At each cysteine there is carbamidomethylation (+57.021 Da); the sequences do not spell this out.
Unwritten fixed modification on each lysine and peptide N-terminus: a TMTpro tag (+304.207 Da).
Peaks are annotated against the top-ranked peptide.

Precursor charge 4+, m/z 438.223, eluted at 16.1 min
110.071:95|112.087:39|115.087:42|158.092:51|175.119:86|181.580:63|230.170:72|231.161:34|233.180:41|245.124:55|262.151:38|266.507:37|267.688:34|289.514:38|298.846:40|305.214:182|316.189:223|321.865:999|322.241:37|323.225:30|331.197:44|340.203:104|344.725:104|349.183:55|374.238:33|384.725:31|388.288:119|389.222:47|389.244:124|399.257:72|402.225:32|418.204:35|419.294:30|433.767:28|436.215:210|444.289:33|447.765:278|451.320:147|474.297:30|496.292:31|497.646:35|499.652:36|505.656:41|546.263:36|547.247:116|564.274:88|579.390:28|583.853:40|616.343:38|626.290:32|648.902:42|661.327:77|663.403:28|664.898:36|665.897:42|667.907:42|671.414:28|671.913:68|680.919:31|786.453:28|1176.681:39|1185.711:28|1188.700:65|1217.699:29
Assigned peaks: b(5)-H3PO4^2+ 447.765 | y(4) 436.215 | intact tag 305.214 | y(5)-NH3 547.247 | b(3)^2+ 344.725 | imm H 110.071 | y(5) 564.274 | y(1) 175.119 | y(6) 661.327 | y(2)-NH3 245.124 | y(3) 349.183 | y(1)-NH3 158.092 | imm R-NH3 112.087 | y(2) 262.151 | y(5)-H2O 546.263 | y(4)-H2O 418.204 | b(1)^2+ 231.161 | b(6)-H3PO4^2+ 496.292 | b(3)-NH3 671.414
Suggested sequence: RLNHS(ph)PPQSSSR
Probability correct: 0.99
Modifications: phosphorylation on S5
Share of listed intensity explained: 33%
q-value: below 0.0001
From protein: RNA-binding protein 26 (RBM26, Q5T8P6)
Observed mass: 1748.863 Da

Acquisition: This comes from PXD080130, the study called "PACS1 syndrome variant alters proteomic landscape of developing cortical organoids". Sample species: Homo sapiens. The proteins were cleaved with trypsin. Acquisition: HCD on Orbitrap Fusion Lumos.